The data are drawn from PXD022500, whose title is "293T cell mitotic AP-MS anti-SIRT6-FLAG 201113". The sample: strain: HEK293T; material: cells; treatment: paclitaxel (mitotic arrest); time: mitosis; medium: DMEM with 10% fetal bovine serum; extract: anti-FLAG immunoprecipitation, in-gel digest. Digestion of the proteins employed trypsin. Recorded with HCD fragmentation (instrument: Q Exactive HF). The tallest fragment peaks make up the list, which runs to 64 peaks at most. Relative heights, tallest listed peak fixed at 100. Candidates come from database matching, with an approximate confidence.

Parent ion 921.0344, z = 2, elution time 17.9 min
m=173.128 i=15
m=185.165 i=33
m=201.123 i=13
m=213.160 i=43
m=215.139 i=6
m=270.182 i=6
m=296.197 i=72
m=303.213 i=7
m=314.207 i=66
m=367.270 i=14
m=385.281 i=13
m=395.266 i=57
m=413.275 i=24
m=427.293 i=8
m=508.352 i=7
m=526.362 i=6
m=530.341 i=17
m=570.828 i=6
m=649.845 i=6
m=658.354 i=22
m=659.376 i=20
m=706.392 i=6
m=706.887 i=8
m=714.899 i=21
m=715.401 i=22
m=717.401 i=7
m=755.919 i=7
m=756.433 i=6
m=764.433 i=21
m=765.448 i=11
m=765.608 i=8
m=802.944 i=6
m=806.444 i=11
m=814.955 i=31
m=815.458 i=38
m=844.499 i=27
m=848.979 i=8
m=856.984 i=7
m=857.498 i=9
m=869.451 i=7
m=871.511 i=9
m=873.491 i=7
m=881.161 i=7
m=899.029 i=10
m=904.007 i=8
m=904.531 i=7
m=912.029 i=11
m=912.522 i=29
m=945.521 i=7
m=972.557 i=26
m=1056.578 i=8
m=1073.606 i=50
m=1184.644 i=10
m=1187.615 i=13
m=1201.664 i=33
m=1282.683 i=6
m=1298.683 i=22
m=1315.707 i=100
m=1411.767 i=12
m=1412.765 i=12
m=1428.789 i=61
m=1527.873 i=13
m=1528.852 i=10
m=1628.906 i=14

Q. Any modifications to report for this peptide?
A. Yes. To be listed: carbamidomethylation on K10.

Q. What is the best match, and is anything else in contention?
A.
1. VLTVINQTQK(cam)ENLRK, 0.85
2. anything else, 0.15

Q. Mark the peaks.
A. 173.128 int(TV-CO); 185.165 a2; 201.123 int(TV); 213.160 b2; 215.139 int(LT); 296.197 b3-H2O; 303.213 y2; 314.207 b3; 385.281 a4; 395.266 b4-H2O; 413.275 b4; 427.293 int(LTVI); 508.352 b5-H2O; 526.362 b5; 530.341 y4; 649.845 y10-NH3++; 658.354 y10++; 659.376 y5; 706.392 y11-NH3++; 706.887 y11-NH3++ M+1; 714.899 y11++; 715.401 y11++ M+1; 755.919 y12-NH3++; 764.433 y12++; 806.444 y13-NH3++; 814.955 y13++; 815.458 y13++ M+1; 844.499 y6; 912.029 precursor-H2O++; 912.522 precursor-NH3++; 972.557 y7; 1056.578 y8-NH3; 1073.606 y8; 1184.644 y9-NH3; 1201.664 y9; 1298.683 y10-NH3; 1315.707 y10; 1411.767 y11-NH3; 1412.765 y11-NH3 M+1; 1428.789 y11; 1628.906 y13

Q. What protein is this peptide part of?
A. Large ribosomal subunit protein uL29 (RPL35, P42766), residues 57 to 71.